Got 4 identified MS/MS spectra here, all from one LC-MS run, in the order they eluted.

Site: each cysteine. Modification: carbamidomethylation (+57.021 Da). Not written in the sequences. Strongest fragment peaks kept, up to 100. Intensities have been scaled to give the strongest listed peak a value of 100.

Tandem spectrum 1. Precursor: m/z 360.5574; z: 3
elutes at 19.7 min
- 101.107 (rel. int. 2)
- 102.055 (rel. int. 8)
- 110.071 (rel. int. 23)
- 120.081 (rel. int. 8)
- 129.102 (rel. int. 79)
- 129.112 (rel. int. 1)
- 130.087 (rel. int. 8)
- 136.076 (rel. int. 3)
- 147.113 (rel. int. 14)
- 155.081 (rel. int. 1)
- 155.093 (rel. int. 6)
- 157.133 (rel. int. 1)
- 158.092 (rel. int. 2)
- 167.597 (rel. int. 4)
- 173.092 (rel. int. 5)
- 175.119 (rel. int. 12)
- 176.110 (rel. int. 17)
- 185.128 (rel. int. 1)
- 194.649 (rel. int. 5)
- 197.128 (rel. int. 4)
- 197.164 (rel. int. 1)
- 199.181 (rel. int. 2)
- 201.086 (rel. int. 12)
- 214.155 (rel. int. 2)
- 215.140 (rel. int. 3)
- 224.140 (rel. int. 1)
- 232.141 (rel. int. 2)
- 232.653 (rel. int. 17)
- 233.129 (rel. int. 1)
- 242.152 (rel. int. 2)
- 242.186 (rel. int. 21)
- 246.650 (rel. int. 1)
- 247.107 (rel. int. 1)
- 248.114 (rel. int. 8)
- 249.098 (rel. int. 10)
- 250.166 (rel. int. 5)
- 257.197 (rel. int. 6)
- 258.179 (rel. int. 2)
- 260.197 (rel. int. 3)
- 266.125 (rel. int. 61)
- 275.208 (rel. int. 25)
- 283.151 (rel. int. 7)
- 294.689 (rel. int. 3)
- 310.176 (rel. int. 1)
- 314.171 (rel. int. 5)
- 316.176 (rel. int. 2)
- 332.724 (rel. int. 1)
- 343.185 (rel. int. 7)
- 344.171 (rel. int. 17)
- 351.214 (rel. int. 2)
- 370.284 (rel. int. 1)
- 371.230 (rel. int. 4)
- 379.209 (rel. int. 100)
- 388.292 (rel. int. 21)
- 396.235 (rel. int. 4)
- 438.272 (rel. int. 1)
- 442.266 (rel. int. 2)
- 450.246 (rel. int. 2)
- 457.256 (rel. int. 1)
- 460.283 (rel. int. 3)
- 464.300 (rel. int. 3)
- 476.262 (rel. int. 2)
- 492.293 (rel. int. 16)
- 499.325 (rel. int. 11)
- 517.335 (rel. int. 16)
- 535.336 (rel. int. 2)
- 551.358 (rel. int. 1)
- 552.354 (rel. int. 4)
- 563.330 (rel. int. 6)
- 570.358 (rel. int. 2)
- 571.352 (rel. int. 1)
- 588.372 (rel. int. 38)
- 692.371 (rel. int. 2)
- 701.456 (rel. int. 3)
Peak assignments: [(147.113, "y1 +K"), (260.197, "y2 +L"), (388.292, "y3 +K"), (194.649, "y3²⁺"), (517.335, "y4 +E"), (588.372, "y5 +A"), (294.689, "y5²⁺"), (701.456, "y6 +I"), (242.152, "b2 +QL"), (379.209, "b3 +H"), (492.293, "b4 +I"), (246.650, "b4²⁺"), (563.330, "b5 +A"), (692.371, "b6 +E"), (129.102, "y1-H2O"), (130.087, "y1-NH3"), (242.186, "y2-H2O"), (370.284, "y3-H2O"), (499.325, "y4-H2O"), (250.166, "y4-H2O²⁺"), (570.358, "y5-H2O"), (224.140, "b2-H2O"), (214.155, "a2"), (351.214, "a3"), (464.300, "a4"), (535.336, "a5"), (157.133, "internal-IA-CO"), (173.092, "internal-AE-CO"), (185.128, "internal-IA"), (201.086, "internal-AE"), (314.171, "internal-IAE"), (371.230, "internal-EKL"), (442.266, "internal-IAEK"), (101.107, "imm K"), (102.055, "imm E"), (110.071, "imm H")]
Proposed sequence: QLHIAEKLK, 0.99
Matched intensity: 63% | Bond coverage: 7 of 8 | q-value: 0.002

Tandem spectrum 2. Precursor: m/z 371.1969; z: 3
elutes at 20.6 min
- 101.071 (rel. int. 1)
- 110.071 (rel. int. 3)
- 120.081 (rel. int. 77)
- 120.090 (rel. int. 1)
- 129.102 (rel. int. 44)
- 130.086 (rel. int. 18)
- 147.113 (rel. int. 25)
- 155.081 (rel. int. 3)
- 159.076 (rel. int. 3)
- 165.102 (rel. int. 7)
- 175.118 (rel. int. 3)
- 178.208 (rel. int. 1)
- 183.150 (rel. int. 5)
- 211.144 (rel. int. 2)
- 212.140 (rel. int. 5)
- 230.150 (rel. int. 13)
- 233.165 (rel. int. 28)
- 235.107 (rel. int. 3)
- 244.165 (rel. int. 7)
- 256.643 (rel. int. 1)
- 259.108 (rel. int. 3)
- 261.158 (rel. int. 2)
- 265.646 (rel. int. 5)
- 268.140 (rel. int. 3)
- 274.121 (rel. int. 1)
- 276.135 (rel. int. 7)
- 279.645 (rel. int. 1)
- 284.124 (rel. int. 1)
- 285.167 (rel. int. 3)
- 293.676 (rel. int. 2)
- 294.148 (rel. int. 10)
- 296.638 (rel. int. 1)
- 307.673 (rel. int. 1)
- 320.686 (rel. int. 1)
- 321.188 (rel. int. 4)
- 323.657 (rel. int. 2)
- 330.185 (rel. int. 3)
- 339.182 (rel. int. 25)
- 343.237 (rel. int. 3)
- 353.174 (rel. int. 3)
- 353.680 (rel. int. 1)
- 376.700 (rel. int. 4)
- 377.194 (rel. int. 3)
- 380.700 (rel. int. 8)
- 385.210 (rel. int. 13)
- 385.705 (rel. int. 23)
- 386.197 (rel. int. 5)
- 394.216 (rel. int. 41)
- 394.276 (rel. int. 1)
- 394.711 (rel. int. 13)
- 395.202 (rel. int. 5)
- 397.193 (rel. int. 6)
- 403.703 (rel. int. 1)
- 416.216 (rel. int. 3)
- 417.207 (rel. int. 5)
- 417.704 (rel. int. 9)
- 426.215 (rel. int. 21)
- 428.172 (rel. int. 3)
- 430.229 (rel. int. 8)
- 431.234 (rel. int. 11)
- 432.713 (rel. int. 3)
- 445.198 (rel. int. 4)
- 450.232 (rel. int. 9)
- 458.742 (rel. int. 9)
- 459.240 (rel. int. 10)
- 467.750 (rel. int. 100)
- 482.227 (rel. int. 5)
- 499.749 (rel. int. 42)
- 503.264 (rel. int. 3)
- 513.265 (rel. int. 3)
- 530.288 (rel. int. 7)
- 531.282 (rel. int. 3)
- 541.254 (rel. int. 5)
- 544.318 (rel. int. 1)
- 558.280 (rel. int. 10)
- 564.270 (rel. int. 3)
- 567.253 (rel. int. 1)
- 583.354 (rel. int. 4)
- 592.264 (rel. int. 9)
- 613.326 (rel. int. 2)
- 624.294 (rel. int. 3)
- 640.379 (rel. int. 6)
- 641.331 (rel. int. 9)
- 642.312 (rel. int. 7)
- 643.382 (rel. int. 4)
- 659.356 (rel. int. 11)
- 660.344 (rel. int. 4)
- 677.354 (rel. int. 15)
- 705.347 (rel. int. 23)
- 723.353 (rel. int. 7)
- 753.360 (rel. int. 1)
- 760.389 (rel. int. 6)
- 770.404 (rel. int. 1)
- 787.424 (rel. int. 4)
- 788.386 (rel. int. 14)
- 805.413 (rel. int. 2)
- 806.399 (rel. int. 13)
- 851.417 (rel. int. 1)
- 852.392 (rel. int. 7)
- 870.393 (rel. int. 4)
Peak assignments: [(147.113, "y1 +K"), (294.148, "y2 +M[Oxidation]"), (567.253, "y4 +CL"), (723.353, "y5 +R"), (851.417, "y6 +Q"), (426.215, "y6²⁺"), (499.749, "y7²⁺ +F"), (261.158, "b2 +LF"), (705.347, "b5 +QRC"), (353.174, "b5²⁺"), (129.102, "y1-H2O"), (130.086, "y1-NH3"), (230.150, "y2-CH4SO"), (276.135, "y2-H2O"), (503.264, "y4-CH4SO"), (787.424, "y6-CH4SO"), (394.216, "y6-CH4SO²⁺"), (417.704, "y6-NH3²⁺"), (467.750, "y7-CH4SO²⁺"), (233.165, "a2"), (677.354, "a5"), (445.198, "internal-QRC"), (558.280, "internal-QRCL"), (592.264, "internal-FQRC"), (101.071, "imm Q"), (120.081, "imm F")]
Proposed sequence: LFQRCLM[Oxidation]K, 0.99
Matched intensity: 58% | Bond coverage: 7 of 7 | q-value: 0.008

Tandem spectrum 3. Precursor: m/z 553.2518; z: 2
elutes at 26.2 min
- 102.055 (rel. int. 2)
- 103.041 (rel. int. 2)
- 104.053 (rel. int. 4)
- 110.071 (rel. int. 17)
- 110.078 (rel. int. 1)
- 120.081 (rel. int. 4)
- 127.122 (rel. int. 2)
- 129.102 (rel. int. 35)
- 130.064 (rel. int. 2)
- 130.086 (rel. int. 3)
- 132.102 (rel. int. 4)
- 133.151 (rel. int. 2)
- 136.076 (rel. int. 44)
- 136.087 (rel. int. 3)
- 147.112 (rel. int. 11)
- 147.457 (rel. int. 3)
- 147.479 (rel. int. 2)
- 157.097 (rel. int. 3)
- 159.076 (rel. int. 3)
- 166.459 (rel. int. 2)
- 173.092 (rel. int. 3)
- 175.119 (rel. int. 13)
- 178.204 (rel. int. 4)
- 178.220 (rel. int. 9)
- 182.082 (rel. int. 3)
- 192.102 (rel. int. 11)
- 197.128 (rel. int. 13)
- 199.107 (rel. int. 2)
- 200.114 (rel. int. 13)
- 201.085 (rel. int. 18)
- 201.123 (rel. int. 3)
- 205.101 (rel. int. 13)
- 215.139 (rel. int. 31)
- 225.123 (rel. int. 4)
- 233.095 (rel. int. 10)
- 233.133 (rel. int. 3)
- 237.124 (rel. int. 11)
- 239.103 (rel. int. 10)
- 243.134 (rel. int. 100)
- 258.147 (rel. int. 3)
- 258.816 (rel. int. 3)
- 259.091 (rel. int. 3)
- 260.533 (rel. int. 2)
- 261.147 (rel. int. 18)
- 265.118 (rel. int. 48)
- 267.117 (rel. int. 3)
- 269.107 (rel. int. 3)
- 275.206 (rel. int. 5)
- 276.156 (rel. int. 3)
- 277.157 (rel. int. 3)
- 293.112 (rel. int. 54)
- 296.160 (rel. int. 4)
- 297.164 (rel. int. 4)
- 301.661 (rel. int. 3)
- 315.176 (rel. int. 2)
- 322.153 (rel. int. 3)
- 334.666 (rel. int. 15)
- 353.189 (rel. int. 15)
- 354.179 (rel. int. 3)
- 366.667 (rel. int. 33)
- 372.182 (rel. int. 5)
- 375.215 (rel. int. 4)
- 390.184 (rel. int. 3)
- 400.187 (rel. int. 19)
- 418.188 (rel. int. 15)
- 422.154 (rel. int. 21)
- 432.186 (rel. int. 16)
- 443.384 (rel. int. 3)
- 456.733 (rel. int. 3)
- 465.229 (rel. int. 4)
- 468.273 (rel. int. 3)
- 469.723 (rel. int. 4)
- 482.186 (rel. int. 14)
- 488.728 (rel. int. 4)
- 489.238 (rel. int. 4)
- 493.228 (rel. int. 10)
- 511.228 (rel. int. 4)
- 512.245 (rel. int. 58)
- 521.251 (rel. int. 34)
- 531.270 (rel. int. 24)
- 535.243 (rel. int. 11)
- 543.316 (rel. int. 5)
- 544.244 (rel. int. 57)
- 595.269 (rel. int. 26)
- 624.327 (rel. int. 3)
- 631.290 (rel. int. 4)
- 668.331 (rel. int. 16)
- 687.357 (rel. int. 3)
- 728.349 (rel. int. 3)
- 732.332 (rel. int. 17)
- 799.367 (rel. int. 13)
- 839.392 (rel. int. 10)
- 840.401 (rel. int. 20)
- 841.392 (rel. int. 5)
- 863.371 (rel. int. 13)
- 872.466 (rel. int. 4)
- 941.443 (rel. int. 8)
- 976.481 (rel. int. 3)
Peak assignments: [(175.119, "y1 +R"), (322.153, "y2 +M[Oxidation]"), (482.186, "y3 +C"), (595.269, "y4 +L"), (732.332, "y5 +H"), (366.667, "y5²⁺"), (863.371, "y6 +M"), (432.186, "y6²⁺"), (488.728, "y7²⁺ +L"), (243.134, "b2 +EL"), (511.228, "b4 +MH"), (624.327, "b5 +L"), (418.188, "y3-CH4SO"), (531.270, "y4-CH4SO"), (668.331, "y5-CH4SO"), (334.666, "y5-CH4SO²⁺"), (799.367, "y6-CH4SO"), (400.187, "y6-CH4SO²⁺"), (456.733, "y7-CH4SO²⁺"), (225.123, "b2-H2O"), (493.228, "b4-H2O"), (102.055, "a1"), (215.139, "a2"), (521.251, "p-CH4SO²⁺"), (544.244, "p-H2O²⁺"), (104.053, "imm M"), (110.071, "imm H")]
Proposed sequence: ELMHLCM[Oxidation]R, 0.99
Matched intensity: 45% | Bond coverage: 7 of 7 | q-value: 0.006

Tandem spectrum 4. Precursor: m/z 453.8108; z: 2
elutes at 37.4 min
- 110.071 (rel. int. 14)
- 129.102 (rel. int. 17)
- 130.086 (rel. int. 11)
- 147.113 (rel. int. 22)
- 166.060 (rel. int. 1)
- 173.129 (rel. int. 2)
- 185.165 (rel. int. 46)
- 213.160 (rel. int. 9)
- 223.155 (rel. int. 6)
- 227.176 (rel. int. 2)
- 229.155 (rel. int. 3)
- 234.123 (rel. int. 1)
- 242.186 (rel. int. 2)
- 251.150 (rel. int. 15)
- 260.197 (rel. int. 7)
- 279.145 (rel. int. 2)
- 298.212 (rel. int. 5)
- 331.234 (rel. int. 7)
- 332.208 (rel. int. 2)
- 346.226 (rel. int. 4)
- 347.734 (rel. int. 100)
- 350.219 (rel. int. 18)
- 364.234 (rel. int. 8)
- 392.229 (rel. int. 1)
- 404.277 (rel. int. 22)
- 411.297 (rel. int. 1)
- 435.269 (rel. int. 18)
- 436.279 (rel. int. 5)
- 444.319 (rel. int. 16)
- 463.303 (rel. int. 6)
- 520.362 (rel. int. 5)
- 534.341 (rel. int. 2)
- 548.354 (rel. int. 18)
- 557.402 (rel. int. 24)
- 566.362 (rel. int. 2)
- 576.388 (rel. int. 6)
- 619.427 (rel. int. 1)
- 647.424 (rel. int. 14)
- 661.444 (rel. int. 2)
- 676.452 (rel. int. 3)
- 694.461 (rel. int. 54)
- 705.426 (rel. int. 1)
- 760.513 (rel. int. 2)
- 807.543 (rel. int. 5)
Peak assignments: [(147.113, "y1 +K"), (260.197, "y2 +L"), (331.234, "y3 +A"), (444.319, "y4 +L"), (557.402, "y5 +L"), (694.461, "y6 +H"), (347.734, "y6²⁺"), (807.543, "y7 +I"), (404.277, "y7²⁺"), (213.160, "b2 +VI"), (350.219, "b3 +H"), (463.303, "b4 +L"), (576.388, "b5 +L"), (647.424, "b6 +A"), (760.513, "b7 +L"), (129.102, "y1-H2O"), (130.086, "y1-NH3"), (242.186, "y2-H2O"), (332.208, "b3-H2O"), (185.165, "a2"), (619.427, "a6"), (223.155, "internal-IH-CO"), (227.176, "internal-LL"), (251.150, "internal-IH"), (298.212, "internal-LLA"), (364.234, "internal-IHL"), (411.297, "internal-LLAL"), (435.269, "internal-HLLA"), (110.071, "imm H")]
Proposed sequence: VIHLLALK, 0.99
Matched intensity: 90% | Bond coverage: 7 of 7 | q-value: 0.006

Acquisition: Sample details: run type: standard; material: synthetic tryptic peptide pool. These are HCD spectra acquired on Orbitrap Fusion ETD. Source: synthetic peptides.